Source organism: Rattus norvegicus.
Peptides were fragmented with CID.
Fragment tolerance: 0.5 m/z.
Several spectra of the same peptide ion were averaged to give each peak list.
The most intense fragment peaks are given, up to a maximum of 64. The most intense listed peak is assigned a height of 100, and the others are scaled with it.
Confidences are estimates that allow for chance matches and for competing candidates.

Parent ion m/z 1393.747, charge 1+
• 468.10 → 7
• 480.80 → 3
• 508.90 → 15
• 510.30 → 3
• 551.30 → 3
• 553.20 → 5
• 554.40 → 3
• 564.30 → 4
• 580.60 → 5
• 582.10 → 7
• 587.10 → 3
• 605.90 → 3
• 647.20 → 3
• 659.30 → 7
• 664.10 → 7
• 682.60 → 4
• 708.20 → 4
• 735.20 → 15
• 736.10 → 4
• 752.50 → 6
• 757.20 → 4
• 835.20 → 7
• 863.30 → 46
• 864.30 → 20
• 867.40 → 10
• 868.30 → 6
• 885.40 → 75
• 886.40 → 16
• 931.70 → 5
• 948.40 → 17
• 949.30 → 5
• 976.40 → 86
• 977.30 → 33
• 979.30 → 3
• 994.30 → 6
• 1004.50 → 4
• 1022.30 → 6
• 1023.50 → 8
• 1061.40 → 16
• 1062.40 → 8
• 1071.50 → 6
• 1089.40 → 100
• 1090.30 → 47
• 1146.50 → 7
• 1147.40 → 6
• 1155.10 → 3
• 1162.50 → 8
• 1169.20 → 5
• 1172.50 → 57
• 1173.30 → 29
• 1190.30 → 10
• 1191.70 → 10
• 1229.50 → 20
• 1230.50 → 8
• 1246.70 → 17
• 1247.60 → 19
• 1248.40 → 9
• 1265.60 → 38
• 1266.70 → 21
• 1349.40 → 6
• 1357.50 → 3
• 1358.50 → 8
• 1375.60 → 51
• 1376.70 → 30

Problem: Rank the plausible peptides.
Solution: Q[Gln->pyro-Glu]LFHPEQLITGK (prob. 99%)

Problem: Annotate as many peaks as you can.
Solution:
y6+ 659.30
b6+ 735.20
b6+ 13C 736.10
b7+ 863.30
b7+ 13C 864.30
y8-H2O+ 867.40
y8-H2O+ 13C 868.30
y8+ 885.40
y8+ 13C 886.40
a8+ 948.40
b8+ 976.40
b8+ 13C 977.30
a9+ 1061.40
b9-H2O+ 1071.50
b9+ 1089.40
b9+ 13C 1090.30
b10-H2O+ 1172.50
b10-H2O+ 13C 1173.30
b11-H2O+ 1229.50
b11-H2O+ 13C 1230.50
b11+ 1247.60
b11+ 13C 1248.40
y11-NH3+ 1265.60
y11-NH3+ 13C 1266.70
precursor-H2O+ 1375.60

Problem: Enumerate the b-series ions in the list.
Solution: b6, b7, b8, b9 and b11.

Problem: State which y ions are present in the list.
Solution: y6 and y8.